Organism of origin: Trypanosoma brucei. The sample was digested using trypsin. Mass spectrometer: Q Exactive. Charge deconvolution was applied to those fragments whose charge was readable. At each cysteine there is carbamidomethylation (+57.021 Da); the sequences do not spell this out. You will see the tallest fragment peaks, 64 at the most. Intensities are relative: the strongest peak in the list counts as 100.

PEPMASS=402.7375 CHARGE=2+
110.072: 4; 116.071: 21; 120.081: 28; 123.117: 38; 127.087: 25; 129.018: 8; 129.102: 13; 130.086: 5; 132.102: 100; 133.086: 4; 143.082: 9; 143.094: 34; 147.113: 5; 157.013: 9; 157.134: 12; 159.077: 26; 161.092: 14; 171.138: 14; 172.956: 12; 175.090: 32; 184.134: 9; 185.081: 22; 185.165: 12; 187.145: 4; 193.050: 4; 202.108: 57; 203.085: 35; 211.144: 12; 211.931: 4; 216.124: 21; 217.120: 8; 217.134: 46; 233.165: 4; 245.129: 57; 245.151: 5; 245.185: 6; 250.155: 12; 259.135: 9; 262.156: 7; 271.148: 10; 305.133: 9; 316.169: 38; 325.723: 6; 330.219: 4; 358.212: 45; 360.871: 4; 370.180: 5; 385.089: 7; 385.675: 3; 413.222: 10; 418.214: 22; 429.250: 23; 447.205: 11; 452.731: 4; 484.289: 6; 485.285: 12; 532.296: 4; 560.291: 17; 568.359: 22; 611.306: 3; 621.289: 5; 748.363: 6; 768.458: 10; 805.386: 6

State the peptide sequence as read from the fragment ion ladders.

Taking the precursor at m/z 402.7375 with its charge of 2+, we get a neutral mass of 803.460 Da.

b ions: N-terminus first, starting mass one proton (1.007):
b2 203.085: +202.078 = a mass that would fit A + M, or D + S, or T + T
b3 316.169: +113.084 = L/I
b4 413.222: +97.053 = P
b5 560.291: +147.069 = F
How far from the last b ion to MH+ minus water? 226.17 = a gap consistent with L/I + L/I

Together the steps give (202.078 Da)LPF(226.17 Da), with each open stretch written as its mass. Any L could be I.

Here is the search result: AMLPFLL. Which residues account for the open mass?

- AM: calculated 202.078, observed 202.078
- LL: calculated 226.168, observed 226.17
Whole peptide: calculated 803.462 Da, measured 803.460.

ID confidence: good, 95%
Peak identities: immonium F = 120.08, y1 = 132.10, a2 = 175.09, b2 = 203.09, y2 = 245.19, b3 = 316.17, int LPF = 358.21, b4 = 413.22, a5 = 532.30, b5 = 560.29